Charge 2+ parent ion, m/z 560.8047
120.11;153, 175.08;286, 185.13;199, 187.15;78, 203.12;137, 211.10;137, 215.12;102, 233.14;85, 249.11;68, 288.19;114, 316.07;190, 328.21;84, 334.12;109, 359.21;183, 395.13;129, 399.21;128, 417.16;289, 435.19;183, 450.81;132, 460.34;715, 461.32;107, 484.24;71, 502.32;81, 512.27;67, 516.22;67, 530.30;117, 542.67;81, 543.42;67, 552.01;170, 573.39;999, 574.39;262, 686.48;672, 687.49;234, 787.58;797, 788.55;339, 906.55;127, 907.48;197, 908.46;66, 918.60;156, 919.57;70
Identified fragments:
m/z 288.19: y2
m/z 359.21: y3
m/z 460.34: y4
m/z 573.39: y5
m/z 686.48: y6
m/z 787.58: y7
m/z 918.60: y8
m/z 203.12: b2
m/z 334.12: b3
m/z 435.19: b4
m/z 450.81: y8-H2O++
m/z 185.13: b2-H2O
m/z 316.07: b3-H2O
m/z 417.16: b4-H2O
m/z 530.30: b5-H2O
m/z 175.08: a2 or y1
m/z 552.01: precursor-H2O++
m/z 461.32: y4 M+1
m/z 574.39: y5 M+1
m/z 687.49: y6 M+1
m/z 788.55: y7 M+1
m/z 919.57: y8 M+1
Leading candidate: DSMTLLTALR - high
Monoisotopic mass: 1119.5958 Da
Intensity explained: 78%
Bond coverage: 7 of 9
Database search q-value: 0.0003
Observed mass: 1119.595 Da
Order not fixed by the main ion series: D1-S2, L9-R10

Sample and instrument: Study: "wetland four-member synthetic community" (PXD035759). Experimental condition: organism: Ruminiclostridium cellulolyticum + Desulfovibrio vulgaris + Methanospirillum hungatei + Methanosaeta concilii; strain: H10 + Hildenborough + JF-1 + GP6; material: cells (quad-culture cell pellet); medium: modified VM medium with 10 g/L cellulose. Peptides were generated by digestion with trypsin. Measured on LTQ Orbitrap Elite (HCD). Fragment tolerance: 0.5 m/z.